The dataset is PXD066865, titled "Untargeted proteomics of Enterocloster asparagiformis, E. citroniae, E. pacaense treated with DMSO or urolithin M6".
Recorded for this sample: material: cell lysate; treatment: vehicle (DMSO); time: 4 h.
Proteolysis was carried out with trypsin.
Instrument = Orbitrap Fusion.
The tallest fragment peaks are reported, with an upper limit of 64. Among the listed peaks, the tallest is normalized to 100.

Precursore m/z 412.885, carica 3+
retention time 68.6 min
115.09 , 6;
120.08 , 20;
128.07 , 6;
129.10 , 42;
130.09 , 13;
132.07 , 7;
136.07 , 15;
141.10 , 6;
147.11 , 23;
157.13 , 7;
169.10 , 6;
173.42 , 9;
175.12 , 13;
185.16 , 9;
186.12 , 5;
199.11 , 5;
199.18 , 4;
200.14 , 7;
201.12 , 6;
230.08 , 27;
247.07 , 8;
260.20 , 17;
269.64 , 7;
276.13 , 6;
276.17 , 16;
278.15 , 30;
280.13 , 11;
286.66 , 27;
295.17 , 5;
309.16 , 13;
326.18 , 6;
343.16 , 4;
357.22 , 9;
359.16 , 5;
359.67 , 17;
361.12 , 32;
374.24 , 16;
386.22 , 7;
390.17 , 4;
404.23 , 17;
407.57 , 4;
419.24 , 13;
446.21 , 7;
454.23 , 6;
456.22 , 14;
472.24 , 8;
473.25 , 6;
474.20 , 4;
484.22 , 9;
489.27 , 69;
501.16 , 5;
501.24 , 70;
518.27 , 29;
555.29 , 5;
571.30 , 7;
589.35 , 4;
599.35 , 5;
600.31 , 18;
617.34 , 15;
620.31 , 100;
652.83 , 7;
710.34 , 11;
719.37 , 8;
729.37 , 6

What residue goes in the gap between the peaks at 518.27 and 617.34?
The step is 99.07; valine (V) has residue mass 99.07 and matches it.

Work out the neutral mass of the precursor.
First m/z − 1.00728, then × 3: 1235.633 Da.

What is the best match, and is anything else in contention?
KFQNVMDNLK (firm)

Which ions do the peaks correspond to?
620.31 y5; 501.24 b4-NH3; 489.27 y4; 129.10 y1-H2O; 361.12 int(MDN); 518.27 b4; 230.08 int(DN); 147.11 y1; 120.08 Imm-F; 600.31 b5-NH3; 404.23 b3; 260.20 y2; 276.17 b2; 374.24 y3; 617.34 b5; 130.09 y1-NH3; 247.07 int(MD); 472.24 y4-NH3; 719.37 y6; 386.22 b3-H2O; 276.13 int(FQ); 474.20 int(MDNL); 343.16 int(DNL)

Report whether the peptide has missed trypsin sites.
Uncut after K1; total 1.

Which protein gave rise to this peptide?
Large ribosomal subunit protein uL4 (rplD, A0A3E2V9L1, Enterocloster citroniae), residues 138 to 147 (shared; other genes: 1).

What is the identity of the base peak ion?
m/z 620.31 represents y5, namely the last 5 residues (MDNLK), charge 1+.

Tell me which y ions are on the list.
y1, y2, y3, y4, y5 and y6.